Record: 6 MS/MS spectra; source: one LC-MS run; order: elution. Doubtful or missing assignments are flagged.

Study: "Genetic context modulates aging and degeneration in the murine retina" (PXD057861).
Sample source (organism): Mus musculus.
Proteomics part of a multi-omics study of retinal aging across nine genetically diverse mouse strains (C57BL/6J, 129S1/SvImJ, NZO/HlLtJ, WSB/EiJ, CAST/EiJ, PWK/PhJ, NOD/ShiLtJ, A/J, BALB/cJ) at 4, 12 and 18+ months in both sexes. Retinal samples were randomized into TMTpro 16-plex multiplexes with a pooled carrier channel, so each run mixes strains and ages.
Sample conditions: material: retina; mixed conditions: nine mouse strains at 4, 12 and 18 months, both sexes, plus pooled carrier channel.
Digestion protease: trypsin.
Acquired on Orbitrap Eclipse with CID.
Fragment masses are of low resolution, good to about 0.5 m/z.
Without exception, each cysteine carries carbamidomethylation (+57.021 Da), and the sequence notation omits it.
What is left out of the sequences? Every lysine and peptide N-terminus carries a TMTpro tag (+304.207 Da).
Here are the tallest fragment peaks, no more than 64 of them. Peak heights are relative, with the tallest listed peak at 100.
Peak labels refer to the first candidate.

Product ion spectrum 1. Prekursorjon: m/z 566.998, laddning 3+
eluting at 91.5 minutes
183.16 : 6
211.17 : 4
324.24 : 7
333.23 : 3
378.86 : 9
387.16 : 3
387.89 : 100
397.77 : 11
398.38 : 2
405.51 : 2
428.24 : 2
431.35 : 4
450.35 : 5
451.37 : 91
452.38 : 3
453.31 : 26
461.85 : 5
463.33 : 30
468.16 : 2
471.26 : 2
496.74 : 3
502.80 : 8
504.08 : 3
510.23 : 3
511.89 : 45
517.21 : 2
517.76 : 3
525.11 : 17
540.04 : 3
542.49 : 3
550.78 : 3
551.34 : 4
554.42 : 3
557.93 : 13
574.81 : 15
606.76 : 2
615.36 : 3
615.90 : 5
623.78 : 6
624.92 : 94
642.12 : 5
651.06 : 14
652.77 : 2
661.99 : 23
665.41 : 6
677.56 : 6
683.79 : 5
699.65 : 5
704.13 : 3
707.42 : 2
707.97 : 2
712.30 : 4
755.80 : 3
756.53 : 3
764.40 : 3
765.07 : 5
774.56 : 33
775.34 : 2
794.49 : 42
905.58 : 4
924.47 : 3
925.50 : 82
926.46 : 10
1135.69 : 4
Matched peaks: 451.37 y1, 677.56 y3, 774.56 y4, 387.89 y4^2, 905.58 y5, 453.31 y5^2, 665.41 b3, 794.49 b4, 397.77 b4^2, 925.50 b5, 463.33 b5^2, 511.89 b6^2, 1135.69 b7, 624.92 b8^2, 378.86 y4-H2O^2, 502.80 b6-H2O^2, 615.90 b8-H2O^2, 452.38 y1 isotope, 926.46 b5 isotope
Peptide candidates:
- CTVEMPILK 99%
Observed mass: 1697.972 Da

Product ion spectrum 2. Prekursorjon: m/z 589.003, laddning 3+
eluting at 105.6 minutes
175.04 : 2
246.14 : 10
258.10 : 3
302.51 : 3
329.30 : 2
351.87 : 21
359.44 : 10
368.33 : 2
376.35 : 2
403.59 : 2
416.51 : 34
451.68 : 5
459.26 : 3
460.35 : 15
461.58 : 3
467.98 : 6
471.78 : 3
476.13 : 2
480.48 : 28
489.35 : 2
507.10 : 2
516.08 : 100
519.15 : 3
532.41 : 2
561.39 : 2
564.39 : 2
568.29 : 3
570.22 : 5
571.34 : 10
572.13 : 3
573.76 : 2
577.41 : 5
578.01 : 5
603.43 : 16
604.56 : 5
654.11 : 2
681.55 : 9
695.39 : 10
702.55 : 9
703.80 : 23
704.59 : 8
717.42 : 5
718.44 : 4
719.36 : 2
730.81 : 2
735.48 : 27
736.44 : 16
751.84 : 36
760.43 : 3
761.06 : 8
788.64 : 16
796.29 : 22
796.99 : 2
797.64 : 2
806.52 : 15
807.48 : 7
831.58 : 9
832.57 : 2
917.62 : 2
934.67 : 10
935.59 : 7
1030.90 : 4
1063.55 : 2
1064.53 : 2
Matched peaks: 246.14 y2, 460.35 y4, 735.48 y6, 806.52 y7, 934.67 y8, 467.98 y8^2, 1063.55 y9, 532.41 y9^2, 376.35 b1, 489.35 b2, 603.43 b3, 702.55 b4, 351.87 b4^2, 831.58 b5, 416.51 b5^2, 480.48 b6^2, 516.08 b7^2, 703.80 b10^2, 796.29 b12^2, 571.34 y5-NH3, 717.42 y6-H2O, 751.84 b11-H2O^2, 359.44 y3 or y6-H2O^2, 604.56 b3 isotope, 736.44 y6 isotope, 807.48 y7 isotope, 832.57 b5 isotope, 935.59 y8 isotope
Peptide candidates:
- AINVEQAFQTIAR 99%
Observed mass: 1763.987 Da

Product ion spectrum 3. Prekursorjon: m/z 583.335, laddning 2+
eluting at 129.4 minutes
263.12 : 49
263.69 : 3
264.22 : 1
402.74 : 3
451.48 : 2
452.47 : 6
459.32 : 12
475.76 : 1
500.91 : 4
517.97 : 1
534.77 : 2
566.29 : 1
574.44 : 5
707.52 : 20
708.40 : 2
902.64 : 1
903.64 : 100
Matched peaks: 263.12 y2, 459.32 y4, 707.52 b4, 903.64 b6, 574.44 precursor-H2O^2, 708.40 b4 isotope
Peptide candidates:
- LSAMPVPF 70%
Observed mass: 1164.655 Da

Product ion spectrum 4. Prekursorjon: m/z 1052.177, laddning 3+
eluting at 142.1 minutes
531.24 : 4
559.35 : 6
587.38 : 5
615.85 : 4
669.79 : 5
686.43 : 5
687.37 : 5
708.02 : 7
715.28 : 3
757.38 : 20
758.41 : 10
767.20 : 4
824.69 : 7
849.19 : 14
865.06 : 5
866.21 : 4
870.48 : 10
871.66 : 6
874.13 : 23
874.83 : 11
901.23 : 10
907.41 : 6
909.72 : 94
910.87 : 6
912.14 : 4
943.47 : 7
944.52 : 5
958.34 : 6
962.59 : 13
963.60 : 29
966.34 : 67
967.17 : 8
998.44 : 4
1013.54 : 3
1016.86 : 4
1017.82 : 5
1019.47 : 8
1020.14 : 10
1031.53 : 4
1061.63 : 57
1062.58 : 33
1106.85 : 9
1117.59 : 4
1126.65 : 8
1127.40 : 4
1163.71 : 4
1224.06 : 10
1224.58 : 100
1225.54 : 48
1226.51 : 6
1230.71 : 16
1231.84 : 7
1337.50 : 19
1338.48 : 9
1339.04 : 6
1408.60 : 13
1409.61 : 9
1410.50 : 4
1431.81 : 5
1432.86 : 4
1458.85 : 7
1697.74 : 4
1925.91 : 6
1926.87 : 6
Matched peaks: 1061.63 y9, 531.24 y9^2, 1019.47 y19^2, 1117.59 b9, 1337.50 y26-H2O^2, 1013.54 b8-NH3, 962.59 y18^2 or b17^2, 1062.58 y9 isotope
Peptide candidates:
- ASSPNST(-18.01)VSNNSTEGFGGIMSFASSLYR 10%
- ASSPNS(-18.01)TVSNNSTEGFGGIMSFASSLYR 10%
- AS(-18.01)SPNSTVSNNSTEGFGGIMSFASSLYR 5%
- ASS(-18.01)PNSTVSNNSTEGFGGIMSFASSLYR 5%
The site of the modification is ambiguous.
Observed mass: 3153.509 Da

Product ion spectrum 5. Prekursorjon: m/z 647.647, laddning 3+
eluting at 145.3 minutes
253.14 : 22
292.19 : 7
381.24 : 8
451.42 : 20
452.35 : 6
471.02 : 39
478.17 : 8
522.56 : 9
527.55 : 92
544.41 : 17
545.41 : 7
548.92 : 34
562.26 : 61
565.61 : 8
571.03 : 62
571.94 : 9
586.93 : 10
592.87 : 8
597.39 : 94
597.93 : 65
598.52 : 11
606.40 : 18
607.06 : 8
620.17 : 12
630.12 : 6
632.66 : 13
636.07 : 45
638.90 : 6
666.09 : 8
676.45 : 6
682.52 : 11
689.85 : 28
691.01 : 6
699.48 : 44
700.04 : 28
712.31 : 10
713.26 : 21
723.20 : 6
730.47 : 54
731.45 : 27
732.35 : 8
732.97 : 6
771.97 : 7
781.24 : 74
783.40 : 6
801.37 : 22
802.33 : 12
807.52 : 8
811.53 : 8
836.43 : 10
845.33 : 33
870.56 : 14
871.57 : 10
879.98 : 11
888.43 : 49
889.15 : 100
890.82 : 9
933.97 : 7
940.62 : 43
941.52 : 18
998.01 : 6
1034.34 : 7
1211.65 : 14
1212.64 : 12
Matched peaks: 253.14 y2, 381.24 y3, 544.41 y4, 730.47 y5, 801.37 y6, 682.52 b3, 811.53 b4, 940.62 b5, 471.02 b5^2, 527.55 b6^2, 571.03 b7^2, 1211.65 b8, 606.40 b8^2, 699.48 b9^2, 781.24 b10^2, 845.33 b11^2, 712.31 y5-H2O, 597.39 b8-H2O^2, 771.97 b10-H2O^2, 888.43 y7 or b12^2, 545.41 y4 isotope, 731.45 y5 isotope, 802.33 y6 isotope, 941.52 b5 isotope, 1212.64 b8 isotope
Peptide candidates:
- FTEEELSAWYQSF 99%
Observed mass: 1939.919 Da

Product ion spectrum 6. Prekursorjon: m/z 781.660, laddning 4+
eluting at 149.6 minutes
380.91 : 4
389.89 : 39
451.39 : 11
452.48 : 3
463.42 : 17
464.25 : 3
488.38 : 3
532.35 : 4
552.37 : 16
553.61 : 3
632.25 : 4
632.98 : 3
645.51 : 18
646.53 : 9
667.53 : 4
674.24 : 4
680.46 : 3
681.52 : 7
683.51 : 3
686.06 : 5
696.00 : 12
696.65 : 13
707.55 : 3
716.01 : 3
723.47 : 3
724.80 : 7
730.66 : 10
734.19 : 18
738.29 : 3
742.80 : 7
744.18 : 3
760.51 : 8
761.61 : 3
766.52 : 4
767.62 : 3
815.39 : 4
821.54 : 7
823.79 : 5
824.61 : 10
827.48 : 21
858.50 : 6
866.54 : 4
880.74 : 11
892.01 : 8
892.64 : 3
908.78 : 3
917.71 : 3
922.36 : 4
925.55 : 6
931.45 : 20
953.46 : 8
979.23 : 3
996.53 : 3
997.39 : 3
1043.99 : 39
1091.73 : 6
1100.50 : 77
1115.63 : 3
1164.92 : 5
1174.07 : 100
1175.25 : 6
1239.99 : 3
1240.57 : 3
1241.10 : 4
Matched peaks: 451.39 y1, 552.37 y2, 681.52 y3, 389.89 y4^2, 925.55 y5, 463.42 y5^2, 766.52 y10^2, 880.74 y12^2, 931.45 y13^2, 996.53 y14^2, 532.35 b2, 645.51 b3, 979.23 b14^2, 1043.99 b15^2, 1100.50 b16^2, 1174.07 b17^2, 760.51 y4-H2O, 1115.63 b7-NH3, 730.66 b10-H2O^2, 452.48 y1 isotope, 646.53 b3 isotope, 761.61 y4-H2O isotope
Peptide candidates:
- NIIPFDQMTIDDLNEIFPETK + a sodium ion in place of a proton (+21.982 Da) (site open) 90%
Observed mass: 3122.611 Da